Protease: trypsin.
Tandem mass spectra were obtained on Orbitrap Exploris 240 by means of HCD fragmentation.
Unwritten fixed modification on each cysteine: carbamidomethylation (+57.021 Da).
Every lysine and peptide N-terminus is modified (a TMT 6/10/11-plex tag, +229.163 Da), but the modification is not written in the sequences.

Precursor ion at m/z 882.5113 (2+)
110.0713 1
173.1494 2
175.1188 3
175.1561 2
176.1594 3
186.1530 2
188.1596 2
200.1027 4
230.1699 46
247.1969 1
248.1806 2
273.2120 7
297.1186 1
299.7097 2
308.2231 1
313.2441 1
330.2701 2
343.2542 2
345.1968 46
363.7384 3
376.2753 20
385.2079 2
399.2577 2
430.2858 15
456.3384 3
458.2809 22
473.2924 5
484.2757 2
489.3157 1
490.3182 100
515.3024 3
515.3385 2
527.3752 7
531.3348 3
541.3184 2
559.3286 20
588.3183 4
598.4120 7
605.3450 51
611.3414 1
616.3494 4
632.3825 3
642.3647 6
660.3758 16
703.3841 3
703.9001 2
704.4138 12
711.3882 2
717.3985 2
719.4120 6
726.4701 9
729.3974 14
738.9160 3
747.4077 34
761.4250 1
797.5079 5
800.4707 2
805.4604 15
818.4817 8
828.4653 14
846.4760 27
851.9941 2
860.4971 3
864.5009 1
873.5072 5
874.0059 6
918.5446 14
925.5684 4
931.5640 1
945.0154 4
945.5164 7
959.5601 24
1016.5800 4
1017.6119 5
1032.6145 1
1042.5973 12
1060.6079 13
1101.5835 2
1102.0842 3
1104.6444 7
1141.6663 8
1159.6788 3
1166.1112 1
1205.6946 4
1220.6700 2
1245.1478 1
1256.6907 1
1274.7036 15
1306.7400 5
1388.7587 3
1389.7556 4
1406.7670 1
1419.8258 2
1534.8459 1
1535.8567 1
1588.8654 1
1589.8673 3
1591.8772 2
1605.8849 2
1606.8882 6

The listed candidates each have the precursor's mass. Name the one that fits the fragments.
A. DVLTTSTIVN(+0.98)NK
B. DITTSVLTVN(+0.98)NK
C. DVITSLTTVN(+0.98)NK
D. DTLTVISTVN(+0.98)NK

Answer: B
Matched b and y ion counts: 12 for A, 21 for B, 12 for C and 16 for D.

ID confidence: 99%
Ions assigned: [(376.28, "y1 +K"), (490.32, "y2 +N"), (605.35, "y3 +N(+0.98)"), (704.41, "y4 +V"), (805.46, "y5 +T"), (918.54, "y6 +L"), (1017.61, "y7 +V"), (1104.64, "y8 +S"), (1205.69, "y9 +T"), (1306.74, "y10 +T"), (1419.83, "y11 +I"), (345.20, "b1 +D"), (458.28, "b2 +I"), (559.33, "b3 +T"), (660.38, "b4 +T"), (747.41, "b5 +S"), (846.48, "b6 +V"), (959.56, "b7 +L"), (1060.61, "b8 +T"), (1159.68, "b9 +V"), (1274.70, "b10 +N(+0.98)"), (473.29, "y2-NH3"), (588.32, "y3-NH3"), (541.32, "b3-H2O"), (642.36, "b4-H2O"), (729.40, "b5-H2O"), (828.47, "b6-H2O"), (1042.60, "b8-H2O"), (1141.67, "b9-H2O"), (1256.69, "b10-H2O"), (430.29, "a2"), (531.33, "a3"), (632.38, "a4"), (719.41, "a5"), (818.48, "a6"), (931.56, "a7"), (1032.61, "a8"), (873.51, "p-H2O^2"), (230.17, "whole tag"), (874.01, "p-H2O^2 13C")]